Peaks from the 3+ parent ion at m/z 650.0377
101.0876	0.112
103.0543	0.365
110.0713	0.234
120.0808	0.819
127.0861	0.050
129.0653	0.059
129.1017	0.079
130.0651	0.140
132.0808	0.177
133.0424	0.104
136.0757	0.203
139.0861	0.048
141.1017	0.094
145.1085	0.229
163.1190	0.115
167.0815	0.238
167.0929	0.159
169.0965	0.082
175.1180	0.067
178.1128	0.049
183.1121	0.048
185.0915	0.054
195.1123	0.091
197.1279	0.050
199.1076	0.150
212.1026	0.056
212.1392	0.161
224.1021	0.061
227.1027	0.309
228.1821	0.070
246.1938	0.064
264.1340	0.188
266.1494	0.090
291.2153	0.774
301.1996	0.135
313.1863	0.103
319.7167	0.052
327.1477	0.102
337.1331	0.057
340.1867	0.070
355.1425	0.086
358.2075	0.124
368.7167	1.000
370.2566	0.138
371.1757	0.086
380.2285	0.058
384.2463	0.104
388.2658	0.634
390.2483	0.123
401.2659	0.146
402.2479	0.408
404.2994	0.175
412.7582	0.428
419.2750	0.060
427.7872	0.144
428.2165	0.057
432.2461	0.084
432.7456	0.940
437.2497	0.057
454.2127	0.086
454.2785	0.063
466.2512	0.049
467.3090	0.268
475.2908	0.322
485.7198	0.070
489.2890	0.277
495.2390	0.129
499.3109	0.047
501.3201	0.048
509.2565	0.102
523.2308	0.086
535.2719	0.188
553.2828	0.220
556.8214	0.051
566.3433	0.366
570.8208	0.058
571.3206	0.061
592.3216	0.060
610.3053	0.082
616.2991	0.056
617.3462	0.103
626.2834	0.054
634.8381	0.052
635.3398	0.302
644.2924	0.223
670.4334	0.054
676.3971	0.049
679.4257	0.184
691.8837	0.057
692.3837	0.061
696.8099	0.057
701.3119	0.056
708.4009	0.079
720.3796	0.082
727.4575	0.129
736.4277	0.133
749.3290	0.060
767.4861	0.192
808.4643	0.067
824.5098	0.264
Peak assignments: y1 +K(itraq4) = 291.22 | y2 +Q = 419.28 | y3 +F = 566.34 | y4 +I = 679.43 | y5 +E = 808.46 | b4 = 736.43 | b4++ = 368.72 | b5++ +Q = 432.75 | b6++ +I = 489.29 | b7++ +Y = 570.82 | b8++ +E = 635.34 | b9++ +I = 691.88 | y2-H2O = 401.27 | y2-NH3 = 402.25 | immonium F = 120.08 | immonium Y = 136.08 | tag ion = 145.11 | b7++ 13C = 571.32 | b9++ 13C = 692.38
Rank 1: (itraq4)-GFK(itraq4)DQIYEIFQK(itraq4)
Match confidence: almost certain
Mods: an iTRAQ 4-plex tag on the N-terminus, an iTRAQ 4-plex tag on K3 and an iTRAQ 4-plex tag on K12; Formula: C84[13C]9H142N19[15N]3O23; Mass error: +4.2 ppm; Explained intensity: 39%; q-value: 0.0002; From protein: Eukaryotic initiation factor 4A-II (EIF4A2, Q14240); Protein positions: 192-203; Measured neutral mass: 1947.091 Da

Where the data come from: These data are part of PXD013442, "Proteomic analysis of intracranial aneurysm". Source species: Homo sapiens. Conditions of this sample: material: brain vessel tissue; groups in itraq mix: control and three intracranial aneurysm subgroups (pooled). The protease here was trypsin. The spectra come from LTQ Orbitrap, and fragmentation was by HCD.